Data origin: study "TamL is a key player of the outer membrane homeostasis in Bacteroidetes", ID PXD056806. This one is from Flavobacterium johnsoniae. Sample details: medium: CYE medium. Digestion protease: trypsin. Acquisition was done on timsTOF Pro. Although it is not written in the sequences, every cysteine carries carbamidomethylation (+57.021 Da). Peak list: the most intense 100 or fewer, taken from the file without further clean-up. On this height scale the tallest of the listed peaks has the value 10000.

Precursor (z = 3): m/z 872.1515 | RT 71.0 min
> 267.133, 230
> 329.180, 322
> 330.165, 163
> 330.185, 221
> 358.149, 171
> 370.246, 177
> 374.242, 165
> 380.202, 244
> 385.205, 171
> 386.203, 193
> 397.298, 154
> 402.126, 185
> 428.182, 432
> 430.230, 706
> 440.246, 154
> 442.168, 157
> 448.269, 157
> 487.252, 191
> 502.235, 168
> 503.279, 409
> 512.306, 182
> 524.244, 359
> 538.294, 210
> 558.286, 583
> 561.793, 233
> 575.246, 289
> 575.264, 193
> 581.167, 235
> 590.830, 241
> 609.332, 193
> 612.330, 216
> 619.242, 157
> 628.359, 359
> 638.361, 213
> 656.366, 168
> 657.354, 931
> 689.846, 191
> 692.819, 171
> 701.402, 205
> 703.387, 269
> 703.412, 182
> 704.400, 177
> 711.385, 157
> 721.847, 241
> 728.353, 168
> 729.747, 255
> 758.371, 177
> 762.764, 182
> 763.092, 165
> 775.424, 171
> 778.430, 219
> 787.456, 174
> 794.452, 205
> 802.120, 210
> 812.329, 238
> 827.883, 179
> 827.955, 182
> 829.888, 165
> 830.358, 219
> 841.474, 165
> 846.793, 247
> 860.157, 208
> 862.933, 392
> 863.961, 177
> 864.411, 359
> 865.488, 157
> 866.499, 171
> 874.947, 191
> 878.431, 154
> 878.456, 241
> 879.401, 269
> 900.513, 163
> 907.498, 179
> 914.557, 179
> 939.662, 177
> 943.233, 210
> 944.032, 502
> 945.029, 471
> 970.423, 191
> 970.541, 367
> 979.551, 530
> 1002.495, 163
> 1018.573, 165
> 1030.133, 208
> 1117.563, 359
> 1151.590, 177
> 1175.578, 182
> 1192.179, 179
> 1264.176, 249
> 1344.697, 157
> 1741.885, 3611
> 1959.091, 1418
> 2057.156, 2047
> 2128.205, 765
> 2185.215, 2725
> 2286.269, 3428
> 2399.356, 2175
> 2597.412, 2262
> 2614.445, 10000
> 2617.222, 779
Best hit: TNLTGAVASIDVAKTIGSRPLTDVSK [90%]
Modified residues: none
Molecular formula: C112H196N32O39
Calculated monoisotopic mass: 2613.4337 Da
Matched intensity: 53%
Backbone bonds with an ion: 10 of 25
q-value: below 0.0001
Neutral mass: 2613.433 Da
Ion assignments:
mz,ion
701.402,y(13)++
900.513,y(17)++
944.032,y(18)++
979.551,y(19)++
2057.156,y(20)+
2128.205,y(21)+
2185.215,y(22)+
2286.269,y(23)+
762.764,y(23)+++
2399.356,y(24)+
329.180,b(3)+
430.230,b(4)+
487.252,b(5)+
558.286,b(6)+
657.354,b(7)+
778.430,b(16)++
628.359,y(12)-H2O++
970.541,y(19)-H2O++
2614.445,precursor+
330.165,internal LTD
386.203,internal NLTG
763.092,y(23)+++ 13C